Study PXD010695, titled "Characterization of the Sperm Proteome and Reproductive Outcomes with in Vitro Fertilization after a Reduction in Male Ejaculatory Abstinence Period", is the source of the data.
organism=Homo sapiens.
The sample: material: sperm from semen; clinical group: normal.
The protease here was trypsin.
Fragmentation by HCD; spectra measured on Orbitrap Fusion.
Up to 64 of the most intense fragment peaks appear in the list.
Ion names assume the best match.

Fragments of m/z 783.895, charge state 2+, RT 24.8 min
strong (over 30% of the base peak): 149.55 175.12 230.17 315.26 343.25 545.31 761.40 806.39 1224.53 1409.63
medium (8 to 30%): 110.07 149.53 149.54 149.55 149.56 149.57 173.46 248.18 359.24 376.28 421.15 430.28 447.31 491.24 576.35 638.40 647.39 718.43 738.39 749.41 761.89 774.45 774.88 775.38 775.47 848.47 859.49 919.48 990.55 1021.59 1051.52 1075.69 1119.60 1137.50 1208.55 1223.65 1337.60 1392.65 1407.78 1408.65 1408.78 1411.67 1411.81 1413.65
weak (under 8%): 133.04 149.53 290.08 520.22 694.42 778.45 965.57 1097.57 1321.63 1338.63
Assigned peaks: 133.04 = imm. C(cam), 175.12 = y1, 230.17 = whole tag, 315.26 = a1, 343.25 = b1, 359.24 = y3, 430.28 = b2, 761.40 = y6, 775.38 = parent-17(2+), 806.39 = b5, 919.48 = b6, 1137.50 = y9, 1208.55 = b8, 1224.53 = y10, 1321.63 = b9
Call: (tmt)-LSTC(cam)DLC(cam)EIAR - secure, 99%
Mods: a TMT 6/10/11-plex tag on the N-terminus, carbamidomethylation on C4 and carbamidomethylation on C7; Elemental formula: C61[13C]4H112N17[15N]O22S2; Bonds covered: 7 of 10; Protein match: AMP deaminase 3 (AMPD3, Q01432); Protein's organism: Homo sapiens; Stretches of unproven order: T3-D5, C7-E8
Probable co-eluting peptide: (tmt)-LSDGFVAAEAK(tmt), charge 2, m/z 783.45; its peaks: 376.28 = y1, 447.31 = y2, 545.31 = b3, 576.35 = y3, 647.39 = y4, 718.43 = y5, 749.41 = b5, 848.47 = b6, 990.55 = b8, 1021.59 = y8, 1223.65 = y10